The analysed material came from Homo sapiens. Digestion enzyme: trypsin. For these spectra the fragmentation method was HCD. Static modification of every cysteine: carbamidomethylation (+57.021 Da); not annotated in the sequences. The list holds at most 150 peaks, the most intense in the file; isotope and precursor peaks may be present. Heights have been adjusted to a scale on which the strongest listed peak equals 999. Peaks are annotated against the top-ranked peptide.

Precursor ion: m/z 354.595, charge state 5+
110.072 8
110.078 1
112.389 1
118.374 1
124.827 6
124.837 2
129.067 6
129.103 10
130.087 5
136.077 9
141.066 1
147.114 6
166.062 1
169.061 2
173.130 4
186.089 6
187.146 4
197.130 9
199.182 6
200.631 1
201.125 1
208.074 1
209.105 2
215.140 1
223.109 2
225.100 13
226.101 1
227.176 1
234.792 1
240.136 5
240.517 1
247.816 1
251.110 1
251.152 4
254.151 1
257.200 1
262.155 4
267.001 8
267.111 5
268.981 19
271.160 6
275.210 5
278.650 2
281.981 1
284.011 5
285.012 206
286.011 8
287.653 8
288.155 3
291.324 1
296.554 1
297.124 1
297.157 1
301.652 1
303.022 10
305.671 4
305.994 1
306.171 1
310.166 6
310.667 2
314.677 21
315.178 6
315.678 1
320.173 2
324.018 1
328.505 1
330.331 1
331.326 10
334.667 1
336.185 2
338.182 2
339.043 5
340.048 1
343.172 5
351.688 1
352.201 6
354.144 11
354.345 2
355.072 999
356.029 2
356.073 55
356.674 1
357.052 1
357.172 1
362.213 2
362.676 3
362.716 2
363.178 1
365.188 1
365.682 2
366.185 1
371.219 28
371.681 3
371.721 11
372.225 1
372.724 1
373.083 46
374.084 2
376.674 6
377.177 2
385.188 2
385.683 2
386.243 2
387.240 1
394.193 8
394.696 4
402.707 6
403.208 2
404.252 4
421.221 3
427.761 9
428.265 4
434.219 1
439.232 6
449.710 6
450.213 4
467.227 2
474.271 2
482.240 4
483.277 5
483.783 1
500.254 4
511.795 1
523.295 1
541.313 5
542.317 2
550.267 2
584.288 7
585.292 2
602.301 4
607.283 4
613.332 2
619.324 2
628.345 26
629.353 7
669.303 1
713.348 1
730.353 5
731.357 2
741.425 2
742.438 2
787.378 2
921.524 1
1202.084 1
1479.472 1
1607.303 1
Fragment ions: 147.114 = y1+ +K | 275.210 = y2+ +K | 404.252 = y3+ +E | 541.313 = y4+ +H | 271.160 = y4++ | 628.345 = y5+ +S | 314.677 = y5++ | 741.425 = y6+ +I | 371.219 = y6++ | 247.816 = y6+++ | 427.761 = y7++ +I | 215.140 = b2+ +TI | 352.201 = b3+ +H | 439.232 = b4+ +S | 602.301 = b5+ +Y | 301.652 = b5++ | 730.353 = b6+ +Q | 365.682 = b6++ | 787.378 = b7+ +G | 394.193 = b7++ | 129.103 = y1-H2O+ | 130.087 = y1-NH3+ | 257.200 = y2-H2O+ | 386.243 = y3-H2O+ | 262.155 = y4-H2O++ | 305.671 = y5-H2O++ | 362.213 = y6-H2O++ | 483.277 = y8-NH3++ | 197.130 = b2-H2O+ | 421.221 = b4-H2O+ | 584.288 = b5-H2O+ | 356.674 = b6-H2O++ | 385.188 = b7-H2O++ | 385.683 = b7-NH3++ | 449.710 = b8-NH3++ | 187.146 = a2+ | 320.173 = internal-IHS-H2O | 338.182 = internal-IHS | 354.144 = internal-SHE | 467.227 = internal-ISHE | 482.240 = internal-SHEK | 110.072 = imm. H | 136.077 = imm. Y | 306.171 = y5-H2O++ iso1 | 315.178 = y5++ iso1 | 315.678 = y5++ iso2 | 362.716 = y6-H2O++ iso1 | 366.185 = b6++ iso1 | 371.721 = y6++ iso1 | 372.225 = y6++ iso2 | 372.724 = y6++ iso3 | 394.696 = b7++ iso1 | 428.265 = y7++ iso1 | 450.213 = b8-NH3++ iso1 | 483.783 = y8-NH3++ iso1 | 542.317 = y4+ iso1 | 585.292 = b5-H2O+ iso1 | 629.353 = y5+ iso1 | 731.357 = b6+ iso1
Best candidate: TIHSYQGQIISHEKK (prob. 0.99)
Formula: C78H125N23O24 | Explained intensity: 17% | Backbone bonds with an ion: 13 of 14 | Taxon: Homo sapiens | Precursor neutral mass: 1767.939 Da